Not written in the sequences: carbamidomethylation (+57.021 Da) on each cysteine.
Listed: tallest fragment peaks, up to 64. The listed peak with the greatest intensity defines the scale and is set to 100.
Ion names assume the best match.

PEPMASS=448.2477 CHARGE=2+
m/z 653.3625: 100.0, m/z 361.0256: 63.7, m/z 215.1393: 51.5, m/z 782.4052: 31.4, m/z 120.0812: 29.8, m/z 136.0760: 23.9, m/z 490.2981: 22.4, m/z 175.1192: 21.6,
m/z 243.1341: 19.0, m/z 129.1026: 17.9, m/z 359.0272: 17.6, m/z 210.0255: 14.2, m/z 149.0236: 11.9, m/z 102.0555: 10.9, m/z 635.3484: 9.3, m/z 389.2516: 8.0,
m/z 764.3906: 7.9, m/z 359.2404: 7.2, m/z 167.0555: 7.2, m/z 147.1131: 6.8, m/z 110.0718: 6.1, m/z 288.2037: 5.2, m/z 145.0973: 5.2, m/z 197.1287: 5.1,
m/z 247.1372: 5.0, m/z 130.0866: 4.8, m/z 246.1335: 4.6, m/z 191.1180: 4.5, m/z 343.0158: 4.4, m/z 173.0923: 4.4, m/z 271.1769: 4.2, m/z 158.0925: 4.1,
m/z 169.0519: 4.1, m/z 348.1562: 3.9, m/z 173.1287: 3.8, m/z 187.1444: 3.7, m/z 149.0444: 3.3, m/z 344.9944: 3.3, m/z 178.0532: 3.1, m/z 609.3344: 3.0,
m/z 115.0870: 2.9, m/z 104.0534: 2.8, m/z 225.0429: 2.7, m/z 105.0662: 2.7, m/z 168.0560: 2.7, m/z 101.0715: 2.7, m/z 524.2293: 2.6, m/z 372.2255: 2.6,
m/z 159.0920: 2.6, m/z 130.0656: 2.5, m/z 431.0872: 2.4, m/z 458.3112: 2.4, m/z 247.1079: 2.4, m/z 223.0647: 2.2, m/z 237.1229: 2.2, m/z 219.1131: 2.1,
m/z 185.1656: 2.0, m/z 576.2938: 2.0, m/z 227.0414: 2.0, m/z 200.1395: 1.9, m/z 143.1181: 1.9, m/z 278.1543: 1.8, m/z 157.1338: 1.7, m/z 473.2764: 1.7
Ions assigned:
- y_1, 175.1192
- y_2, 288.2037
- y_3, 389.2516
- y_4, 490.2981
- y_5, 653.3625
- y_6, 782.4052
- b_2, 243.1341
- y_1-NH3, 158.0925
- y_2-NH3, 271.1769
- y_3-NH3, 372.2255
- y_4-NH3, 473.2764
- y_5-H2O, 635.3484
- y_6-H2O, 764.3906
- a_2, 215.1393
- imm(E), 102.0555
- imm(Y), 136.0760
Best hit: LEYTTIR
Estimated probability: 0.99
Close rivals: none
Modifications: none | Molecular formula: C40H66N10O13 | Error: -0.3 ppm | Intensity explained: 52% | Bond coverage: 6 of 6 | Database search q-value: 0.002 | Protein's organism: Trypanosoma brucei | Measured neutral mass: 894.481 Da

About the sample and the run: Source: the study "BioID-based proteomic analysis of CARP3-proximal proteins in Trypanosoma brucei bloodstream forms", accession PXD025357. This one is from Trypanosoma brucei. Conditions of this sample: material: cells; time: bloodstream form. Enzyme: trypsin. The instrument used was Q Exactive. The peak lists were processed by MaxQuant, which moves fragments of known charge to their 1+ m/z.